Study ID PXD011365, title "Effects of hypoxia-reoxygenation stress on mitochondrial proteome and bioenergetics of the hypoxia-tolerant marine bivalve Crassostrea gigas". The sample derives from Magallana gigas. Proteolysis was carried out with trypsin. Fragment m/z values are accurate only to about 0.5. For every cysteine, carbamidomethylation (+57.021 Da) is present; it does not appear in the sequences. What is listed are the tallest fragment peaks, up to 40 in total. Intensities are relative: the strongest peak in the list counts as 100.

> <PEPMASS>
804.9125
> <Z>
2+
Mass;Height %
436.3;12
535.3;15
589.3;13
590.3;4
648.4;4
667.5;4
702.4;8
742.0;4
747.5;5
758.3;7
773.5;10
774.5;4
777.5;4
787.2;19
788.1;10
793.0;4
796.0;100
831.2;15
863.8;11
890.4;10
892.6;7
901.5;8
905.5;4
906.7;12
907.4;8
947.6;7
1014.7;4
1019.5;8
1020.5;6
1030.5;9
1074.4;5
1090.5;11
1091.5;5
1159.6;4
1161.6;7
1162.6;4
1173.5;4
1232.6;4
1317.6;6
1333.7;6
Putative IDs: {"FQTAAANQEIVFNR": "99%"}
Monoisotopic mass: 1607.8056 Da; Error: +3.0 ppm; Share of listed intensity explained: 52%; Neutral mass: 1607.810 Da; Order taken from the database: F1-Q2, F12-R14
Peaks accounted for: y(3) at 436.3 | y(4) at 535.3 | y(5) at 648.4 | y(6) at 777.5 | y(7) at 905.5 | y(8) at 1019.5 | y(9) at 1090.5 | y(10) at 1161.6 | y(11) at 1232.6 | y(12) at 1333.7 | y(12)^2+ at 667.5 | b(10) at 1074.4 | b(11) at 1173.5 | parent-H2O^2+ at 796.0 | y(8) 13C at 1020.5 | y(9) 13C at 1091.5 | y(10) 13C at 1162.6